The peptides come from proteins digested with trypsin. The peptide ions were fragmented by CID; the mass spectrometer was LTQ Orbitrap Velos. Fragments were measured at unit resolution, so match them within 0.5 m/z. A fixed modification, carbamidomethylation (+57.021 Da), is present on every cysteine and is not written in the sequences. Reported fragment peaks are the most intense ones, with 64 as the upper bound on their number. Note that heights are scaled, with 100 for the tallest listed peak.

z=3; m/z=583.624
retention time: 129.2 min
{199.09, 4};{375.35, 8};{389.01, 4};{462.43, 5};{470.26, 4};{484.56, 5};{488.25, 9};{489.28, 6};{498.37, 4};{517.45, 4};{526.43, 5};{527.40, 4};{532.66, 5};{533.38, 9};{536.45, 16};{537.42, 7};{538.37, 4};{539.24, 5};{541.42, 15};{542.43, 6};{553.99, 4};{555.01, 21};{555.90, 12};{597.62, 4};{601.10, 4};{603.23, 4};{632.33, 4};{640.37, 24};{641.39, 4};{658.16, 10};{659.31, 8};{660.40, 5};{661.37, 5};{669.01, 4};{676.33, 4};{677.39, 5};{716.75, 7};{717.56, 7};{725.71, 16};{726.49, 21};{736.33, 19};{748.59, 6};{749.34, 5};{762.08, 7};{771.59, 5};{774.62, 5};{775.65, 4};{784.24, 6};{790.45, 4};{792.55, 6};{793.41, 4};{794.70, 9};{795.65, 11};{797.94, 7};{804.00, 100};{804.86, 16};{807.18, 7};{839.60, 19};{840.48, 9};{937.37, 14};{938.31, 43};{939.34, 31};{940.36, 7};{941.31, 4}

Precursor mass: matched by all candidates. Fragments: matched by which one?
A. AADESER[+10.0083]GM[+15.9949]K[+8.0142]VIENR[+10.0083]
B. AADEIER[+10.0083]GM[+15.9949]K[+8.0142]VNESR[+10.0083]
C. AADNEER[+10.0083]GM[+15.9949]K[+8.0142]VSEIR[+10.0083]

(A)
Compare the matched b and y ions: 10 for A, 4 for B and 6 for C.

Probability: 99%
Peak labels:
541.42: y4
640.37: y5 +V
462.43: y7^2 +M[+15.9949]K[+8.0142]
804.00: y13^2
536.45: y13^3
839.60: y14^2 +A
603.23: b6
661.37: b12^2
725.71: b13^2 +E
542.43: y4 isotope
641.39: y5 isotope